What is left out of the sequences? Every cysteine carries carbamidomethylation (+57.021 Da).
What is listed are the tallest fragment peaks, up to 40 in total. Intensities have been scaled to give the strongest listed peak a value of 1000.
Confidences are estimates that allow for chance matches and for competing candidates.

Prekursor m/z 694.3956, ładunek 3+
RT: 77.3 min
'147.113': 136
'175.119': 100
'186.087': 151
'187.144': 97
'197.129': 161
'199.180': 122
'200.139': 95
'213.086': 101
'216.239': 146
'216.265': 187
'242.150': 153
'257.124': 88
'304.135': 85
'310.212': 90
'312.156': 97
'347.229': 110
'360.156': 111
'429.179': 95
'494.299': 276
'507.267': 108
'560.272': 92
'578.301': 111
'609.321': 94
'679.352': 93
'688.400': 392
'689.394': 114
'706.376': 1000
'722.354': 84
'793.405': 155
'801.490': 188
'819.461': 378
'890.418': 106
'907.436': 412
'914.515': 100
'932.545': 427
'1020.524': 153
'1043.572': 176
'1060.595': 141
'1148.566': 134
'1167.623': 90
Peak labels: 175.119 (y_1); 688.400 (y_6); 801.490 (y_7); 1167.623 (b_11)
Candidate: VRPLNSEGSLNLLGLETIR
Chance of being right: 60%
Measured neutral mass: 2080.165 Da

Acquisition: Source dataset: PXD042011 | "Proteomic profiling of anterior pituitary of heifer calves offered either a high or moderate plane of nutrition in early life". The sample analysed here came from Bos taurus. Conditions of this sample: material: anterior pituitary; time: 21 weeks of age. The digesting enzyme was trypsin. The mass spectrometer used was Q Exactive HF, with HCD as the fragmentation method.